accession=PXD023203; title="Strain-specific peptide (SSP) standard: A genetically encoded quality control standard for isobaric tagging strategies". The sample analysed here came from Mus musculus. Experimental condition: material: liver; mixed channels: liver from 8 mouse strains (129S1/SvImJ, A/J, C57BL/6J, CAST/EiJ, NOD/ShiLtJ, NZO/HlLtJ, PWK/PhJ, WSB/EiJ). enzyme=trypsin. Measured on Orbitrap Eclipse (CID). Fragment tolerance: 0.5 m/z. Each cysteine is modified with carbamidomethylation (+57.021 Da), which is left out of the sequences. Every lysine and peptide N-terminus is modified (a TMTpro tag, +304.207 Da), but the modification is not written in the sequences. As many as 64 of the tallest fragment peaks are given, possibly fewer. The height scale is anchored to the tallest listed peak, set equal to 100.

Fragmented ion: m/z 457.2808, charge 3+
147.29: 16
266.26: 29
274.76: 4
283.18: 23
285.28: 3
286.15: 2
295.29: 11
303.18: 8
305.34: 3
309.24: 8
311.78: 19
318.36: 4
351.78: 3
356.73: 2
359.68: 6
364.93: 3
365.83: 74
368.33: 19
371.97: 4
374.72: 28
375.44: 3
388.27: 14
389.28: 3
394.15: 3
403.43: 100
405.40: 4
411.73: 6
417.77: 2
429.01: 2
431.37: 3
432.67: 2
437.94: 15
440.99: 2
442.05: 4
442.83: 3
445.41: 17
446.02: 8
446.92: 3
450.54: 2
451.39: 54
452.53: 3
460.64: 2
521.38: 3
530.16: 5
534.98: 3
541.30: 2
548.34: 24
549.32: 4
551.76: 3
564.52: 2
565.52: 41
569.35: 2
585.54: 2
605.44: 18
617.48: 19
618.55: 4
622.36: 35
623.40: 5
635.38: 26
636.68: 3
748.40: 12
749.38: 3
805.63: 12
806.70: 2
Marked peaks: 565.52: y2+ +NK, 283.18: y2++, 622.36: y3+ +G, 311.78: y3++, 368.33: y4++ +L, 411.73: y5++ +S, 548.34: b3+ +GSV, 635.38: b4+ +S, 748.40: b5+ +L, 374.72: b5++, 805.63: b6+ +G, 403.43: b6++, 605.44: y3-NH3+, 365.83: b5-H2O++, 549.32: b3+ isotope, 623.40: y3+ isotope, 749.38: b5+ isotope, 806.70: b6+ isotope
Possible sequences: {"GSVSLGNK": "secure"}
Theoretical neutral mass: 1368.8222 Da
Intensity explained: 60%